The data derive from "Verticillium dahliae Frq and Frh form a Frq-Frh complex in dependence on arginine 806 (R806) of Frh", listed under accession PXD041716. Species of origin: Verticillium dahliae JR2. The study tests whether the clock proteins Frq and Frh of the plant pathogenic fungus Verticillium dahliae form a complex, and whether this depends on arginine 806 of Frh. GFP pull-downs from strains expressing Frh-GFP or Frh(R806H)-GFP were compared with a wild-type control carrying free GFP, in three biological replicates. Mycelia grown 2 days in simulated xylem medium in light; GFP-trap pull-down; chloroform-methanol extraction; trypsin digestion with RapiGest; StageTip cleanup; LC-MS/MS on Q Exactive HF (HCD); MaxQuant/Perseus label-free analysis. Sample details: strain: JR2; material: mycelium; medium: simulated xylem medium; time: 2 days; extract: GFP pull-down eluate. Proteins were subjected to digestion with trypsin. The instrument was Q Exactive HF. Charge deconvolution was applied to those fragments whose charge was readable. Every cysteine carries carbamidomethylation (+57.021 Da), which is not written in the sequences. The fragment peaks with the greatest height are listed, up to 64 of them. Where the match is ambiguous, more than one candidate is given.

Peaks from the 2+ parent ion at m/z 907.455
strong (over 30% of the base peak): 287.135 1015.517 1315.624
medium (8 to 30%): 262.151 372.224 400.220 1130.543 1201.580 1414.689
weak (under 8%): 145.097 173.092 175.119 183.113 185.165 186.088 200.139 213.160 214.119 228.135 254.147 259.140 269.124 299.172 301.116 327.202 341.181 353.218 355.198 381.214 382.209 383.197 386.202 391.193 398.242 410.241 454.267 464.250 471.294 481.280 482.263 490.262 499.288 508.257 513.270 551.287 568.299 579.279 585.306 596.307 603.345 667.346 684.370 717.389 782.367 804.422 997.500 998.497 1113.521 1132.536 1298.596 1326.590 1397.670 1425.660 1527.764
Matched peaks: {"y9": 1015.517, "y12": 1315.624, "b3": 287.135, "b4": 400.220, "y10": 1130.543, "y13": 1414.689, "y11": 1201.580, "a4": 372.224, "y2": 262.151, "y3": 391.193, "b5": 499.288, "internal NL": 228.135, "internal NL-CO": 200.139, "y12-NH3": 1298.596, "internal NLV": 327.202, "b2": 173.092, "y4": 490.262, "y9-NH3": 998.497, "b5-NH3": 482.263, "b6-NH3": 596.307, "b4-H2O": 382.209, "a5": 471.294, "b7": 684.370, "internal ANL": 299.172, "y7": 804.422, "internal AN": 186.088, "a2": 145.097, "y6": 717.389, "b5-H2O": 481.280, "y5": 603.345, "y1": 175.119, "b4-NH3": 383.197, "b7-NH3": 667.346, "a3": 259.140, "y13-NH3": 1397.670, "b3-H2O": 269.124, "y9-H2O": 997.500, "y14": 1527.764, "y9 2+": 508.257, "internal LV": 213.160, "internal NAD": 301.116, "internal LV-CO": 185.165, "internal ANLV": 398.242, "b8-NH3": 782.367, "y10-NH3": 1113.521, "internal VN": 214.119}
Best candidate: TANLVNADPNSNLVESR
Estimated probability: 99%
Close rivals: nothing close
PTMs: none; Formula: C74H124N24O29; Matched intensity: 92%; Bond coverage: 14 of 16; Measured neutral mass: 1812.895 Da; Stretches of unproven order: T1-A2, P9-N10